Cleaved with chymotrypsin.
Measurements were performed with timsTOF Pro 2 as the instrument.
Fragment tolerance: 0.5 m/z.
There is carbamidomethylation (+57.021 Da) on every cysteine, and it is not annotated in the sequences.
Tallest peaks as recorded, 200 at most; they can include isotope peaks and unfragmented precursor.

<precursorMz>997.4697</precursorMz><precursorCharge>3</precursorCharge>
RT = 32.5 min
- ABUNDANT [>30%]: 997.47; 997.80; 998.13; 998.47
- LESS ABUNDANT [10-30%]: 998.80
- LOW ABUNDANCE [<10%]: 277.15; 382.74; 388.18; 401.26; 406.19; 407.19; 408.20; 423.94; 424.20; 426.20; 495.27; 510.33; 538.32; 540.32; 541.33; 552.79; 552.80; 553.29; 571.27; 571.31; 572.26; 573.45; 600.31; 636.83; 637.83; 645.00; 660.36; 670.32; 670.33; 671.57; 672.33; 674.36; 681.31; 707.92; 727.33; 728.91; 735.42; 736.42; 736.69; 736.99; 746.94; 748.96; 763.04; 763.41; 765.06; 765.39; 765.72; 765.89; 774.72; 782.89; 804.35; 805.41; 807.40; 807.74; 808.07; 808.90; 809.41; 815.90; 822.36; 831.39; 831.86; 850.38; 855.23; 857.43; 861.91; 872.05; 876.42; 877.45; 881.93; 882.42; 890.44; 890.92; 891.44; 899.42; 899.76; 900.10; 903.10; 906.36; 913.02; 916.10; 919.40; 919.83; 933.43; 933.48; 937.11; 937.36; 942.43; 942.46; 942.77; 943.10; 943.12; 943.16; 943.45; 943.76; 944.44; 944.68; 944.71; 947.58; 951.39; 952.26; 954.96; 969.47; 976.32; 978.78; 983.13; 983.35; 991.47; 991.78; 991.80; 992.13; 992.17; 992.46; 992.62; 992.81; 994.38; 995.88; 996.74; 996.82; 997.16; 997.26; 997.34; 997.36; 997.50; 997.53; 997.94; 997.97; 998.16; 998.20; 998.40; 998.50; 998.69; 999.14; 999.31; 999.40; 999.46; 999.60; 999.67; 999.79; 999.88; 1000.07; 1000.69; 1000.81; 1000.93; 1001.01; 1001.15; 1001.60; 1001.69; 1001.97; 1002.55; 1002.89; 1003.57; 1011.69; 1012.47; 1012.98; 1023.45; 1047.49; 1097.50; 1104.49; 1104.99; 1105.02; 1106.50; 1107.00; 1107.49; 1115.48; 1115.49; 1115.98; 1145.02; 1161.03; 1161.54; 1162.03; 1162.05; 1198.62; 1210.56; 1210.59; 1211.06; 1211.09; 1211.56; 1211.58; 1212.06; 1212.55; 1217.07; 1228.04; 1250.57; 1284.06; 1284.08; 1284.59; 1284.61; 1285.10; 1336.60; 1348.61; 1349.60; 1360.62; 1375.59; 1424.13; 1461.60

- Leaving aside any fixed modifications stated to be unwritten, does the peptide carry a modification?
  Modifications to report: none.

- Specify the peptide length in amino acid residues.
  25 residues long.

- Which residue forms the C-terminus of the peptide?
  F (phenylalanine).

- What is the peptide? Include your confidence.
  1. RLMHPQPEDPAKESYQDANLVFEEF (99%)

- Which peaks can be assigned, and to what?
  424.20 [y3], 571.27 [y4], 670.33 [y5], 1461.60 [y12], 401.26 [b3], 538.32 [b4], 763.41 [b6], 495.27 [b8²⁺], 552.79 [b9²⁺], 765.72 [b13²⁺], 890.44 [b15²⁺], 1211.06 [b21²⁺], 1284.08 [b22²⁺], 942.77 [b24³⁺], 991.80 [prec-H2O³⁺]

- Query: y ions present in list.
  y3, y4, y5 and y12.

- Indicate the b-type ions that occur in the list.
  b3, b4, b6, b8, b9, b13, b15, b21, b22 and b24.

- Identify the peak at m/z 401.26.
  The peak at m/z 401.26 comes from b3, that is, the first 3 residues (RLM), charge 1+.

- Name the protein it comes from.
  S-arrestin (SAG, P10523), residues 358 to 382.